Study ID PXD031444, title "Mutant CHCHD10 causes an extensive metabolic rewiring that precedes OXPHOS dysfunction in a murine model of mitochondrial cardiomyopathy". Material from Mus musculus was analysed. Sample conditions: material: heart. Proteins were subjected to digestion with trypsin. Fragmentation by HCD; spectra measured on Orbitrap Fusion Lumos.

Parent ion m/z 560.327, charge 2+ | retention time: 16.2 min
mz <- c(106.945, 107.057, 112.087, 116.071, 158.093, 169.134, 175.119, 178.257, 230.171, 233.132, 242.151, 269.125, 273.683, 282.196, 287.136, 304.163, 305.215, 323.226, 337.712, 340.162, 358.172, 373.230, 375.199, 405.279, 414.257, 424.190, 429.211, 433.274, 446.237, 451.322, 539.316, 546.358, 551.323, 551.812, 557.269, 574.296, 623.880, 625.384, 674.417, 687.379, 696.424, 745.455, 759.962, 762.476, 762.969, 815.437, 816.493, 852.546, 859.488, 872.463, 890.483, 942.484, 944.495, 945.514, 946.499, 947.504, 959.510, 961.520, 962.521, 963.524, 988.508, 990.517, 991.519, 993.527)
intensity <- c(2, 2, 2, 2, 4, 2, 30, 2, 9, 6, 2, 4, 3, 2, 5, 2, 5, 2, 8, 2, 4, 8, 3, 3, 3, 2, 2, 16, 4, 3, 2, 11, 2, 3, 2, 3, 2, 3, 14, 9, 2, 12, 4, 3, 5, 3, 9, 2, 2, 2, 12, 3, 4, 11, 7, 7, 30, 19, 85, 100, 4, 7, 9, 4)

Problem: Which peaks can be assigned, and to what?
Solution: y1 +R at 175.119; y2 +E at 304.163; y3 +A at 375.199; y4 +A at 446.237; y5 +Q at 574.296; y6 +L at 687.379; b1 +[TMTpro]-Q at 433.274; b2 +L at 546.358; b3 +Q at 674.417; b4 +A at 745.455; b5 +A at 816.493; y1-NH3 at 158.093; y2-NH3 at 287.136; y3-NH3 at 358.172; y4-NH3 at 429.211; y5-NH3 at 557.269; a1 at 405.279; precursor-H2O++ at 551.323; precursor-NH3++ at 551.812; imm. R-NH3 at 112.087; intact tag at 305.215

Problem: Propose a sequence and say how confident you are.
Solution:
  [TMTpro]-QLQAAER (0.99)

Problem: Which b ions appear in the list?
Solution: b1, b2, b3, b4 and b5.

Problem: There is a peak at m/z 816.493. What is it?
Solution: The peak at m/z 816.493 is b5: the first 5 residues (QLQAA), charge 1+.

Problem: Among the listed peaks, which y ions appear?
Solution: y1, y2, y3, y4, y5 and y6.